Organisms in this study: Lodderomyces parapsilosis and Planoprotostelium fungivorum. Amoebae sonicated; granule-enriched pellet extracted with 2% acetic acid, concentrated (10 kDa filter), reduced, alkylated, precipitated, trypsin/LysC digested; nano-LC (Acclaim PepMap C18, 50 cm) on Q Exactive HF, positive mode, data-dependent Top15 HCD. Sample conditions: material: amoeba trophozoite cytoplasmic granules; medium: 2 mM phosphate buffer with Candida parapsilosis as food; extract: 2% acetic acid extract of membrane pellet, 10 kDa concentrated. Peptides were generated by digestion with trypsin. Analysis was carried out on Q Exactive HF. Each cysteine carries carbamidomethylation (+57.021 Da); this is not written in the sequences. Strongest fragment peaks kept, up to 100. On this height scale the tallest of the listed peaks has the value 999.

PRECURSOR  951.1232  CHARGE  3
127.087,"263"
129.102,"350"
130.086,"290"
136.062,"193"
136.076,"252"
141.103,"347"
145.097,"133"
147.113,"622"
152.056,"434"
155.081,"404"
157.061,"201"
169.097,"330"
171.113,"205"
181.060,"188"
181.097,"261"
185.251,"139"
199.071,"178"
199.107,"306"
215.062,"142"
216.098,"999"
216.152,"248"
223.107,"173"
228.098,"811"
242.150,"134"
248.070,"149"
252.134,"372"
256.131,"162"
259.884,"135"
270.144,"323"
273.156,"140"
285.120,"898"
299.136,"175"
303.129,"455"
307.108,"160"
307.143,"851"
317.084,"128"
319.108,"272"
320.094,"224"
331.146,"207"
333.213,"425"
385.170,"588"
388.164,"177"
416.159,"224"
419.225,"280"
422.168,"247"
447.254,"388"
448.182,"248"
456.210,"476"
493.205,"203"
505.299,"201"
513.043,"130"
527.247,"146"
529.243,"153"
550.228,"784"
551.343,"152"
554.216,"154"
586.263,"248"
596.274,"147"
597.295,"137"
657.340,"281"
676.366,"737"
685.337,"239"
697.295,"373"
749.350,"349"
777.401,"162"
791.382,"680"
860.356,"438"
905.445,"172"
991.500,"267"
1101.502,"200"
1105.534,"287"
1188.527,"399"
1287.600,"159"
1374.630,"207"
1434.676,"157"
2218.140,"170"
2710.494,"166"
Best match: SQSYPTGCLGVGPLSNQNSIDGNTASVK [strong]
Chemical formula: C118H191N35O45S | Theoretical neutral mass: 2850.3454 Da | Precursor mass error: +0.8 ppm | Cleavages seen: 10 of 27 | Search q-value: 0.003 | Stretches of unproven order: S1-Q2, Y4-L14, S15-Q17, S19-I20, G22-N23, T24-A25, S26-V27
Peak labels: b2 216.098, b3-18 285.120, y7 676.366, y8 791.382, y1 147.113, b3 303.129, y3 333.213, y1-18 129.102, y1-17 130.086, y11 1105.534, internal TGC 319.108, y10 991.500, immonium Y 136.076, b4-18 448.182, internal PTGCLG 586.263, internal PTGC 416.159, internal GCL 331.146, y5 505.299, b2-17 199.071, internal GCLG 388.164, internal PTG 256.131, y14 1434.676, internal PTGCL 529.243